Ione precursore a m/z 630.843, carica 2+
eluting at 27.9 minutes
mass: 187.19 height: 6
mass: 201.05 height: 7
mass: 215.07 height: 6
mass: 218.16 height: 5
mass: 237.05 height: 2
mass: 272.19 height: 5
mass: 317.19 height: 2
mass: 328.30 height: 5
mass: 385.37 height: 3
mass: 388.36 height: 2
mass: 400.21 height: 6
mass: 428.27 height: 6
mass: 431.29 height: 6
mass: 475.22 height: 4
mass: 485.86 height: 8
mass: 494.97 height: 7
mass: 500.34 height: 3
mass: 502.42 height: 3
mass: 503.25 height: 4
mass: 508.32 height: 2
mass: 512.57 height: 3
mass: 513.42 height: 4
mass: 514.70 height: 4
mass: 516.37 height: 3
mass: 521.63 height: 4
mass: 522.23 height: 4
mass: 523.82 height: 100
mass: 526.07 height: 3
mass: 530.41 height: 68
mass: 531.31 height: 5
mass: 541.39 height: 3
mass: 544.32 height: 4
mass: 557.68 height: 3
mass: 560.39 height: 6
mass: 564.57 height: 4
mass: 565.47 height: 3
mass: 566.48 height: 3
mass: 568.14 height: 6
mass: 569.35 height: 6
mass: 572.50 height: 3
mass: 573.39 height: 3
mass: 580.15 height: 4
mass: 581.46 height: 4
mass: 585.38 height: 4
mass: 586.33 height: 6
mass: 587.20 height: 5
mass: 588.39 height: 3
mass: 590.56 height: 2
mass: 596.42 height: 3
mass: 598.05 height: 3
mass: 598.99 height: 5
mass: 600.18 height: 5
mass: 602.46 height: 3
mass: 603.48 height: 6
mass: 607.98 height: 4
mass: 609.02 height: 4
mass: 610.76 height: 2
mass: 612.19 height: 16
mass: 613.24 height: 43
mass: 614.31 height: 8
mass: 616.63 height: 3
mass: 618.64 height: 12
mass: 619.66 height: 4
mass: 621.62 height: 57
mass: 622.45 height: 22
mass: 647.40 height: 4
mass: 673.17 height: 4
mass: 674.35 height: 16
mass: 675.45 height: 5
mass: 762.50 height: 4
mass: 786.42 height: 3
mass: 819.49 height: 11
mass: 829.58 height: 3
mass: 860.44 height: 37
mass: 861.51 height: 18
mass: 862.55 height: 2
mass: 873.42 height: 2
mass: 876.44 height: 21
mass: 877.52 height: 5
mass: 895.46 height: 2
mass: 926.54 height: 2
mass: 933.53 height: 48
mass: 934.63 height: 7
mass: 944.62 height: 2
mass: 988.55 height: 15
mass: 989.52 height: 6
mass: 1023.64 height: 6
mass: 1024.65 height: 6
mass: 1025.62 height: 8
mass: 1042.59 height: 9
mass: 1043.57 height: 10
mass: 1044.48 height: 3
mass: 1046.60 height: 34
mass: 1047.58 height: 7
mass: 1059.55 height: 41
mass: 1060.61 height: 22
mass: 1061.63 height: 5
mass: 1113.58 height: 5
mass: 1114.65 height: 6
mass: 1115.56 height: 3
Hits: {"TIIGGGDTASAVAK": 0.99}
Mods: none | Theoretical neutral mass: 1259.6721 Da | Bonds covered: 11 of 13 | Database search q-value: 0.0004
Explained peaks: 187.19 -> a2, 218.16 -> y2, 317.19 -> y3, 328.30 -> b3, 385.37 -> b4, 388.36 -> y4, 523.82 -> y12++, 596.42 -> b7-H2O, 621.62 -> precursor-H2O++, 647.40 -> y7, 762.50 -> y8, 786.42 -> b9, 819.49 -> y9, 873.42 -> b10, 876.44 -> y10, 877.52 -> y10 M+1, 926.54 -> b11-H2O, 933.53 -> y11, 934.63 -> y11 M+1, 1025.62 -> b12-H2O, 1043.57 -> b12, 1044.48 -> b12 M+1, 1046.60 -> y12, 1047.58 -> y12 M+1, 1114.65 -> b13, 1115.56 -> b13 M+1

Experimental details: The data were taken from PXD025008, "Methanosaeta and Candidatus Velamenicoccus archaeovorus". The sample: run type: fraction series; organism: Methanosaeta and Candidatus Velamenicoccus archaeovorus (enrichment culture); material: cells; medium: methanogenic medium with limonene as carbon source; fraction: gel slice 10. enzyme=trypsin. Mass spectrometer LTQ Orbitrap Velos, fragmentation CID. MS2 resolution: low (0.5 m/z tolerance).